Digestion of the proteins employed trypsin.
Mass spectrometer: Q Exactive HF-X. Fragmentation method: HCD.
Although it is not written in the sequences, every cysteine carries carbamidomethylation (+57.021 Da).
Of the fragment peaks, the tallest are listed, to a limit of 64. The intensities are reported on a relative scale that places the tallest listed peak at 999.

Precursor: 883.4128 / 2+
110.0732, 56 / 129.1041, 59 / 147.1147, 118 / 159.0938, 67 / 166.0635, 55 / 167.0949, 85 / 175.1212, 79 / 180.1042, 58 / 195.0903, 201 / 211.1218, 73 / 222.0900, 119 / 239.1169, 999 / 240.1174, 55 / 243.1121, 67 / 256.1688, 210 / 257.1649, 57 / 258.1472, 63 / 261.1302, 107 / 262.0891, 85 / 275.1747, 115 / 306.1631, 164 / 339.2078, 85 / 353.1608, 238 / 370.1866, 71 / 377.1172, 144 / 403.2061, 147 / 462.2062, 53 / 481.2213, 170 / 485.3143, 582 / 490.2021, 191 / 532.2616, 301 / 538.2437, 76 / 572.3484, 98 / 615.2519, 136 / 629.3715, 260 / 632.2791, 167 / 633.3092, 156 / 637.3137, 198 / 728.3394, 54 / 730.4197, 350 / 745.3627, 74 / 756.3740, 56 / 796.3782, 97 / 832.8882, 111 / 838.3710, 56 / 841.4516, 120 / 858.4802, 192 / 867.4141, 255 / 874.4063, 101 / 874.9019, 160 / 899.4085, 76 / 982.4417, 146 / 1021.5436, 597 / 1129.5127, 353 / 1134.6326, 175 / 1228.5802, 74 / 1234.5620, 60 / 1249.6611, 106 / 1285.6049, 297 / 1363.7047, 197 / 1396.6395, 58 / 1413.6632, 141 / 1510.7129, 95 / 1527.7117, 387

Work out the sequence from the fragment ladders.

The precursor has m/z 883.4128 and charge 2+, which gives a neutral mass of 1764.811 Da.

With water plus a proton (19.018) as the starting point, the y ladder from the C-terminus reads:
y1 175.1212: +156.1034 = R
y2 306.1631: +131.0419 = M
y4 532.2616: +226.0985 = tentatively E + P, order unknown
y5 633.3092: +101.0476 = T
y6 796.3782: +163.0690 = Y
y7 867.4141: +71.0359 = A
y8 982.4417: +115.0276 = D
y9 1129.5127: +147.0710 = F
y10 1228.5802: +99.0675 = V
y11 1285.6049: +57.0247 = G
y12 1413.6632: +128.0583 = Q
y13 1527.7117: +114.0485 = N
From the last y ion up to MH+: 238.11 = tentatively H + T, order unknown

Starting from a proton (1.007), the b series reads from the N-terminus:
b2 239.1169: +238.1096 = tentatively H + T, order unknown
b3 353.1608: +114.0439 = N
b4 481.2213: +128.0605 = Q
b5 538.2437: +57.0224 = G
b6 637.3137: +99.0700 = V
b8 899.4085: +262.0948 = tentatively D + F, or M + M, order unknown
b ion 1234.5620: +335.1535 = a gap that this step does not resolve

Result: [gap 238.1096]NQGVFDAYT[gap 226.0985]MR, incomplete where a mass is shown.

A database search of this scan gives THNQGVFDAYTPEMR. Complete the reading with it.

- TH: calculated 238.107, observed 238.1096
- PE: calculated 226.095, observed 226.0985
Total: 1764.789 Da calculated, 1764.811 Da from the precursor.

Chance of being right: 99%
Marked peaks:
b2: 239.1169
y13: 1527.7117
y9: 1129.5127
y4: 532.2616
y11: 1285.6049
y7: 867.4141
b3: 353.1608
b6: 637.3137
b4: 481.2213
y2: 306.1631
precursor-NH3++: 874.9019
y5: 633.3092
y8: 982.4417
y12: 1413.6632
y14++: 832.8882
precursor-H2O++: 874.4063
y6: 796.3782
y1: 175.1212
b5: 538.2437
b8: 899.4085
y10: 1228.5802
a2: 211.1218
internal NQ: 243.1121
b11: 1234.5620
y12-NH3: 1396.6395
imm. H: 110.0732
b2 isotope: 240.1174